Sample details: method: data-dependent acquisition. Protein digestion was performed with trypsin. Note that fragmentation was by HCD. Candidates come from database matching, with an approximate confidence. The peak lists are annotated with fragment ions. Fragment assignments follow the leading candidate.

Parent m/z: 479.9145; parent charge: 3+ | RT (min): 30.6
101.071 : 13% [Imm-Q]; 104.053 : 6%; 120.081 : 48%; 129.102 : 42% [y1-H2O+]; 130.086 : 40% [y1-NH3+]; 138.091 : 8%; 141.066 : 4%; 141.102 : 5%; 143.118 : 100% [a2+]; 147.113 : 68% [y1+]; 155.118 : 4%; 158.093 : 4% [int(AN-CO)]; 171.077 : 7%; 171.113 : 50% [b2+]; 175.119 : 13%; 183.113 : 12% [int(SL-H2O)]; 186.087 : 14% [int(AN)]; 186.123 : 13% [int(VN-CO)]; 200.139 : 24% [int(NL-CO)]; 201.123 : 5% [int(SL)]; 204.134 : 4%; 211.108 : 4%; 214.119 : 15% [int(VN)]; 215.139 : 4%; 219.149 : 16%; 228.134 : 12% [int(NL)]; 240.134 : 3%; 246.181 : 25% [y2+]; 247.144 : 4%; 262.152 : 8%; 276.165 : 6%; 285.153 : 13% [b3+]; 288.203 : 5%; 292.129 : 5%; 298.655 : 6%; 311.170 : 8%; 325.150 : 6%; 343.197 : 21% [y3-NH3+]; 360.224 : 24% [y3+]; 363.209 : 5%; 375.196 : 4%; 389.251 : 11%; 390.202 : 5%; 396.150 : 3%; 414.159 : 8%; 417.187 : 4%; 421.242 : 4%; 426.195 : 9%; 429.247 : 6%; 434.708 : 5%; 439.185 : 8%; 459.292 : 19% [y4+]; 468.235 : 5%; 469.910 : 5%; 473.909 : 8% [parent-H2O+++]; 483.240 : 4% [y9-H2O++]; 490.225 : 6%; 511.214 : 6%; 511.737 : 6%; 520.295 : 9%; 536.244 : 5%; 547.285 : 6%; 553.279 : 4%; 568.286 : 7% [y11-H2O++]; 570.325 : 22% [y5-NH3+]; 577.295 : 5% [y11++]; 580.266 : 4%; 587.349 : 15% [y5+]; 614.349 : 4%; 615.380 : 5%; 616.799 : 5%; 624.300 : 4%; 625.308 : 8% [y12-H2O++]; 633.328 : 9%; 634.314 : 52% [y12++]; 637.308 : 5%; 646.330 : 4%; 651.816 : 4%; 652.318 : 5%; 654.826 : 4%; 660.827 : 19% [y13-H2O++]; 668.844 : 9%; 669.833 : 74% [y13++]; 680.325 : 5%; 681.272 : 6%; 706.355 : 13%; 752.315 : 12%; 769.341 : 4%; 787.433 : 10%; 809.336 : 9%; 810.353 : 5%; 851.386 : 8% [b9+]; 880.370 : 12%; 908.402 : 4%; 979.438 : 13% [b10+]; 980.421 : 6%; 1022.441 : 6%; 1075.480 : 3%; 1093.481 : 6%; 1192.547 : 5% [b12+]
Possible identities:
1. VANLGSLGDQVNVK, carrying an aluminium ion in place of three protons (+23.958 Da) at an undetermined site: 90%
Neutral mass: 1436.722 Da